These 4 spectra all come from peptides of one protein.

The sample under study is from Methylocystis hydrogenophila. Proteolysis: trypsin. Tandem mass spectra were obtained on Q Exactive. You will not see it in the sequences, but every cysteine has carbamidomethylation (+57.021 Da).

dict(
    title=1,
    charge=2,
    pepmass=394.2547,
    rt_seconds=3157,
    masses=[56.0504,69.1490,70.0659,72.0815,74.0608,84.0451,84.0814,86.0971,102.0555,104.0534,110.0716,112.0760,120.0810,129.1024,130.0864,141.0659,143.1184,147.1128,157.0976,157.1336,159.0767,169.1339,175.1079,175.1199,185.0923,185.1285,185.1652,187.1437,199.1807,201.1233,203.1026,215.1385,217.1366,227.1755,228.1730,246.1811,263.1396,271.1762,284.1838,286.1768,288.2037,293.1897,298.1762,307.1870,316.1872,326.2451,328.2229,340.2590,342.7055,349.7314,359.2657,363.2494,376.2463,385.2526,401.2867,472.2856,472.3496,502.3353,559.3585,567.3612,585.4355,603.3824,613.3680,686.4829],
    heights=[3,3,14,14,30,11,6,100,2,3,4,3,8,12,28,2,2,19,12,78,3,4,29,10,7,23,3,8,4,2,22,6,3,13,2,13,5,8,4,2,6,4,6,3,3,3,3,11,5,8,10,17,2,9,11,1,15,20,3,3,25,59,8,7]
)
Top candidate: ALTTLIR, probability 0.95
Annotation: 86.0971: Imm-L/I, 157.1336: a2, 603.3824: y5, 74.0608: Imm-T, 175.1079: int TT-CO, 185.1285: b2, 203.1026: int TT, 502.3353: y4, 227.1755: int LI, 401.2867: y3, 175.1199: y1, 385.2526: prec-H2O²⁺, 349.7314: y6-H2O²⁺, 271.1762: y2-NH3, 187.1437: int LT-CO, 185.0923: int TT-H2O, 288.2037: y2, 298.1762: int LTT-H2O, 215.1385: int LT, 199.1807: int LI-CO, 293.1897: y5-H2O²⁺, 316.1872: int LTT, 328.2229: int TLI, 286.1768: b3

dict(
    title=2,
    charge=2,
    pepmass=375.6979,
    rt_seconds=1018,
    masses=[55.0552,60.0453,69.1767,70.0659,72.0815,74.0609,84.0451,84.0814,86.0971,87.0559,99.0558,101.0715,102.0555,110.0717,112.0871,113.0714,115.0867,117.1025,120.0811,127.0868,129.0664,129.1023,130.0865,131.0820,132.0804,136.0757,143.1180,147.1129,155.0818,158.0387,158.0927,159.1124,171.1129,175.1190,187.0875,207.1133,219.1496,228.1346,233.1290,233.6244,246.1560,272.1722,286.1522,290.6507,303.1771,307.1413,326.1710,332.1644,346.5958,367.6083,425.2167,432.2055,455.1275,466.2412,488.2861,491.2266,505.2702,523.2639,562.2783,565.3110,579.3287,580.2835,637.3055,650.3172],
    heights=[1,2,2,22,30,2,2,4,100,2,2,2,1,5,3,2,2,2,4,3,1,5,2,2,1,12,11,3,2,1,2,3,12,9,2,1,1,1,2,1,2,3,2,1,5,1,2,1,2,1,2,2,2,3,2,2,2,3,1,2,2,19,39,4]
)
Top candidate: LGGGYGAR, probability 0.99
Annotation: 86.0971: Imm-L/I, 637.3055: y7, 580.2835: y6, 171.1129: b2, 136.0757: Imm-Y, 143.1180: a2, 175.1190: y1, 303.1771: y3, 523.2639: y5, 112.0871: Imm-R-NH3, 466.2412: y4, 246.1560: y2, 158.0927: y1-NH3, 101.0715: int GA-CO, 286.1522: y3-NH3, 228.1346: b3, 233.6244: y4²⁺, 129.0664: int GA

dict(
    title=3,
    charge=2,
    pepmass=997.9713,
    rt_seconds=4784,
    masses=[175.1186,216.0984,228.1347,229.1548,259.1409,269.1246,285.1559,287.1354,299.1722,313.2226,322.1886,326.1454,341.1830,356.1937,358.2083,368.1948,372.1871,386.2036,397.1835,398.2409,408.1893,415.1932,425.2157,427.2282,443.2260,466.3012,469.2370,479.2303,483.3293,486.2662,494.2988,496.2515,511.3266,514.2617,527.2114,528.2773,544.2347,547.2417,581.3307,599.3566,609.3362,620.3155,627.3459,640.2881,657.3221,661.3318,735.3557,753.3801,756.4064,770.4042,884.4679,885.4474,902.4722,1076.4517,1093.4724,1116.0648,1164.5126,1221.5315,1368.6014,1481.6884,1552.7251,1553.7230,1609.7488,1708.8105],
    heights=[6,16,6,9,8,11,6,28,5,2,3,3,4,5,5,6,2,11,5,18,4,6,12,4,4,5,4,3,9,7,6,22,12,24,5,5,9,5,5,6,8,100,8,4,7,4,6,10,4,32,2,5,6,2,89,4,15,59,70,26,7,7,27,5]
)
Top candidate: SAGAVGAIFGAPCTDPSNFR, probability 0.99
Annotation: 620.3155: y5, 1093.4724: y9, 1368.6014: y12, 1221.5315: y11, 287.1354: b4, 1609.7488: y15, 1481.6884: y13, 514.2617: b7, 496.2515: b7-H2O, 216.0984: b3, 1164.5126: y10, 425.2157: b6-H2O, 269.1246: b4-H2O, 386.2036: b5, 609.3362: b8-H2O, 259.1409: a4, 627.3459: b8, 1553.7230: y14 iso1, 486.2662: a7, 1552.7251: y14, 175.1186: y1, 368.1948: b5-H2O, 285.1559: int GAVG, 228.1347: int GAV, 902.4722: b11, 358.2083: a5, 1708.8105: y16, 299.1722: int AGAV, 443.2260: b6, 756.4064: b9-H2O, 322.1886: y2, 884.4679: b11-H2O, 1076.4517: y9-NH3

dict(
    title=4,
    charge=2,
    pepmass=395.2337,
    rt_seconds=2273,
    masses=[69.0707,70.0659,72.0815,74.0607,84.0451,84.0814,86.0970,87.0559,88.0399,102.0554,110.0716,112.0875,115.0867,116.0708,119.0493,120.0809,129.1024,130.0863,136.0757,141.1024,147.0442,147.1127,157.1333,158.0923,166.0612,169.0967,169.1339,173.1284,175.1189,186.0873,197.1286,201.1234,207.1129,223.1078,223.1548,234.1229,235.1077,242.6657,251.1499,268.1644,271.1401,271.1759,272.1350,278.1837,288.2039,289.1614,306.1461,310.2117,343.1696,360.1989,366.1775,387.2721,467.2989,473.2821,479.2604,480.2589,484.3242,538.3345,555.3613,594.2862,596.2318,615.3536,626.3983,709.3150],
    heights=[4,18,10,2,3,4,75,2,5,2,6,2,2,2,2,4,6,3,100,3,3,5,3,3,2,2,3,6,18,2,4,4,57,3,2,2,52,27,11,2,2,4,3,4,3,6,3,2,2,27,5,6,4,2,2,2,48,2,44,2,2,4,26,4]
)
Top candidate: YAAPVIR, probability 0.99
Annotation: 136.0757: Imm-Y, 86.0970: Imm-L/I, 207.1129: a2, 235.1077: b2, 484.3242: y4, 555.3613: y5, 242.6657: y4²⁺, 626.3983: y6, 175.1189: y1, 70.0659: Imm-P, 72.0815: Imm-V, 387.2721: y3, 615.3536: b6, 197.1286: int PV, 278.1837: y5²⁺, 467.2989: y4-NH3, 271.1759: y2-NH3, 288.2039: y2, 306.1461: b3, 169.1339: int PV-CO, 141.1024: int AP-CO, 158.0923: y1-NH3, 169.0967: int AP, 538.3345: y5-NH3, 310.2117: int PVI, 112.0875: Imm-R-NH3, 268.1644: int APV

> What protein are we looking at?
Carbamoyl phosphate synthase small chain (carA, A0ABX6ED84, Methylocystis rosea).

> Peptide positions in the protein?
SAGAVGAIFGAPCTDPSNFR (89-108), ALTTLIR (132-138), LGGGYGAR (194-201), YAAPVIR (266-272).

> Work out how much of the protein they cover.
Together they cover 42 out of 396 residues (11%).